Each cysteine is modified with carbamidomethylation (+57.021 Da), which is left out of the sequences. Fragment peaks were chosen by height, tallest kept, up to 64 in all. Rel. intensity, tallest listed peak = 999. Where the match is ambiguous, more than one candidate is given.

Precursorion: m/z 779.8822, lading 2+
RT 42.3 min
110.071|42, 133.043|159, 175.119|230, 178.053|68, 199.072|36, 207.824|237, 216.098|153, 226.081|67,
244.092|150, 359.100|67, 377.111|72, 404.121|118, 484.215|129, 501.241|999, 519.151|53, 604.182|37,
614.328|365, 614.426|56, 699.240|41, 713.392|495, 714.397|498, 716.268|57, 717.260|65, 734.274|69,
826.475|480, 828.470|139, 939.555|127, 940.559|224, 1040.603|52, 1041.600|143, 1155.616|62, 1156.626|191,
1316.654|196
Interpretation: NECDTLIVIPNDR
Match confidence: near certain
Precursor error: +2.7 ppm | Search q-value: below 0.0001 | Order not fixed by the main ion series: N1-E2, P10-D12
Peak labels: 501.241 y4, 713.392 y6, 826.475 y7, 614.328 y5, 175.119 y1, 133.043 immonium C(cam), 216.098 a2, 244.092 b2, 484.215 y4-NH3, 939.555 y8, 404.121 b3, 377.111 int(CDT), 359.100 int(CDT-H2O), 226.081 b2-H2O, 1155.616 y10, 716.268 b6-NH3, 519.151 b4, 1040.603 y9

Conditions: The sample was taken from Amycolatopsis mediterranei S699. The sample: material: cells. Digested with trypsin. Instrument for these spectra: Q Exactive.